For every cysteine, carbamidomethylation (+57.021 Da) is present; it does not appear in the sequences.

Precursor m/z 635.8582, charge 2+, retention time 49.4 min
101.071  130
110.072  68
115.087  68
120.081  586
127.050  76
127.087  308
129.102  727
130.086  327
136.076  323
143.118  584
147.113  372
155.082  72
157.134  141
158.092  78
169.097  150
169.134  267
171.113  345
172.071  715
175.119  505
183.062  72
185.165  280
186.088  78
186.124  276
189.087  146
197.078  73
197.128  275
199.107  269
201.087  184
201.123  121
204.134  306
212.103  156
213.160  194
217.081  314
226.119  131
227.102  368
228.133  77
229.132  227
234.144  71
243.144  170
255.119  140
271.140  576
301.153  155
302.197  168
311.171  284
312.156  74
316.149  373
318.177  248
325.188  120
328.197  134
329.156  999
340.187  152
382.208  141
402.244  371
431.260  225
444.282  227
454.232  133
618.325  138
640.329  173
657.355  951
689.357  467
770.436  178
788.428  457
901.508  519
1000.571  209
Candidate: GNVVLVATDVAGR
Confidence: 99%
PTMs: none; Elemental formula: C54H95N17O18; Theoretical neutral mass: 1269.7041 Da; Error: -1.8 ppm; Protein: RNA helicase (PTTT1_LOCUS9386, A0A8J9S1R7); Position in protein: 365-377
Fragment assignments: [(158.092, "y1-NH3+"), (172.071, "b2+"), (175.119, "y1+"), (228.133, "int. VAG"), (243.144, "a3+"), (271.140, "b3+"), (301.153, "y6-NH3++"), (316.149, "int. TDV"), (402.244, "y4+"), (618.325, "y6+"), (689.357, "y7+"), (788.428, "y8+"), (901.508, "y9+"), (1000.571, "y10+")]

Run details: The biological material was derived from Phaeodactylum tricornutum. Proteolytic enzyme: trypsin. The measurements used Q Exactive HF as the mass spectrometer and HCD for fragmentation.